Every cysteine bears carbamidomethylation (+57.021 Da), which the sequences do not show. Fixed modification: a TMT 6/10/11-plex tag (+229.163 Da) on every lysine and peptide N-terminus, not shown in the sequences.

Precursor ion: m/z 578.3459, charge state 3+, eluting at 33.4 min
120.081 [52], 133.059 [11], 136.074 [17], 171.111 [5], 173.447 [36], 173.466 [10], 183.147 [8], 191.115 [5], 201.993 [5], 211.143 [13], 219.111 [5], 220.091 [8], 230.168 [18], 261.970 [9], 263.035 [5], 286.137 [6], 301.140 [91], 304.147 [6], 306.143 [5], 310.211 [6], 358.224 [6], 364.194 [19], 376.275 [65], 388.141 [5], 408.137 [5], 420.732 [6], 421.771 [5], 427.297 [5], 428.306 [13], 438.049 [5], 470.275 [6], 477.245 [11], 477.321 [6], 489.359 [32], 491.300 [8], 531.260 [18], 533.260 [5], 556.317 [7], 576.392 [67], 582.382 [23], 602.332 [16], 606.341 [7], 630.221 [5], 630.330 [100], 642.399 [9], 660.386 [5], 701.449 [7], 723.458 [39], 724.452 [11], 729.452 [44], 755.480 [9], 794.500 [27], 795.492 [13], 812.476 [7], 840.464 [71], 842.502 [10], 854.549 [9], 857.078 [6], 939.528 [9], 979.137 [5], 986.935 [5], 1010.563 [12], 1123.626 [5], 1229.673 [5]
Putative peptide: DEGVPLVAFSLK - 99%
Modifications: only the fixed ones
Molecular formula: C75[13C]8H135N15[15N]2O22
Theoretical neutral mass: 1732.0177 Da
Error: -1.0 ppm
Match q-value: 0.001
Observed mass: 1732.016 Da
Order taken from the database: D1-G3, P5-L6
Fragment assignments: immonium F = 120.081, internal VA = 171.111, internal PL-CO = 183.147, internal PL = 211.143, internal AF = 219.111, whole tag = 230.168, internal EGV = 286.137, internal AFS = 306.143, internal VPL = 310.211, y1 = 376.275, y2 = 489.359, b3 = 531.260, y3 = 576.392, a4 = 602.332, b4 = 630.330, y4 = 723.458, y5 = 794.500, b6 = 840.464, b7 = 939.528, b8 = 1010.563

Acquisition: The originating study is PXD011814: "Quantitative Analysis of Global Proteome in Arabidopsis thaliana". Taxon: Arabidopsis thaliana. Sample details: material: seedling. The peptides come from proteins digested with trypsin. Recorded with HCD fragmentation (instrument: Q Exactive).